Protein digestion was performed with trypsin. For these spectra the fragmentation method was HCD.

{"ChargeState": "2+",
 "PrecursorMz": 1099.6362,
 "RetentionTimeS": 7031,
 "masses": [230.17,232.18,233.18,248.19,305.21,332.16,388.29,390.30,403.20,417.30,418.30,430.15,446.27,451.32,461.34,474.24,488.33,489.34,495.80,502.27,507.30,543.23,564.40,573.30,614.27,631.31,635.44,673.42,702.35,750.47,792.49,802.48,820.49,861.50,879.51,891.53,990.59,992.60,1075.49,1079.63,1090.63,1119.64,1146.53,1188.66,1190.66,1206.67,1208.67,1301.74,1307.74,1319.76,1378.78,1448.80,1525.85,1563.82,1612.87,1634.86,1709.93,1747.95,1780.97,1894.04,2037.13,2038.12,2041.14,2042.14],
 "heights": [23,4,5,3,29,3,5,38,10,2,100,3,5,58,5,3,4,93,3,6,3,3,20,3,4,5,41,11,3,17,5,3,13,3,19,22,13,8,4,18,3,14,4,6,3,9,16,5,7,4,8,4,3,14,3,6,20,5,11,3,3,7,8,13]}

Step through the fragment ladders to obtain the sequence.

Precursor: m/z 1099.6362; charge: 2+; neutral mass: 2197.258 Da.

y ladder from the C-terminus, baseline water + proton = 19.018:
y1 451.32: +432.30 = K(+304.21)
y2 564.40: +113.08 = L/I
y3 635.44: +71.04 = A
y4 750.47: +115.03 = D
y5 879.51: +129.04 = E
y6 992.60: +113.09 = L/I
y7 1079.63: +87.03 = S
y8 1208.67: +129.04 = E
y9 1307.74: +99.07 = V
y10 1378.78: +71.04 = A
y11 1525.85: +147.07 = F
y12 1612.87: +87.02 = S
y13 1709.93: +97.06 = P
y14 1780.97: +71.04 = A
From the final y ion to the full peptide (MH+): 417.30 = L/I with the terminal +304.21

The b series goes from the N-terminus, and its starting value is a proton (1.007):
b1 418.30: +417.29 = L/I with the terminal +304.21
b2 489.34: +71.04 = A
b4 673.42: +184.08 = a mass that would fit P + S
b5 820.49: +147.07 = F
b6 891.53: +71.04 = A
b7 990.59: +99.06 = V
b8 1119.64: +129.05 = E
b9 1206.67: +87.03 = S
b10 1319.76: +113.09 = L/I
b11 1448.80: +129.04 = E
b12 1563.82: +115.02 = D
b13 1634.86: +71.04 = A
b14 1747.95: +113.09 = L/I
Gap between the last b ion and the whole peptide (MH+, less water): 432.30 = K(+304.21)

The match is the peptide [+304.2071]-IAPSFAVESIEDALK[+304.2071]. Its calculated mass is 2197.249 Da. These steps cannot tell L from I.

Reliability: very high, 99%
Matched peaks: 418.30 [b1], 489.34 [b2], 451.32 [y1], 635.44 [y3], 390.30 [a1], 305.21 [whole tag], 891.53 [b6], 1709.93 [y13], 564.40 [y2], 879.51 [y5], 1079.63 [y7], 750.47 [y4], 1208.67 [y8], 1119.64 [b8], 1563.82 [b12], 820.49 [b5], 990.59 [b7], 1780.97 [y14], 673.42 [b4], 403.20 [int APSF], 1206.67 [b9], 1378.78 [y10], 992.60 [y6], 1307.74 [y9], 1634.86 [b13], 1188.66 [b9-H2O], 502.27 [int PSFAV], 792.49 [a5], 461.34 [a2], 631.31 [int PSFAVE], 1301.74 [b10-H2O], 1747.95 [b14], 1448.80 [b11], 1319.76 [b10], 802.48 [b5-H2O], 1090.63 [precursor-H2O^2+], 861.50 [y5-H2O], 1190.66 [y8-H2O], 332.16 [int PSF], 1612.87 [y12], 1525.85 [y11]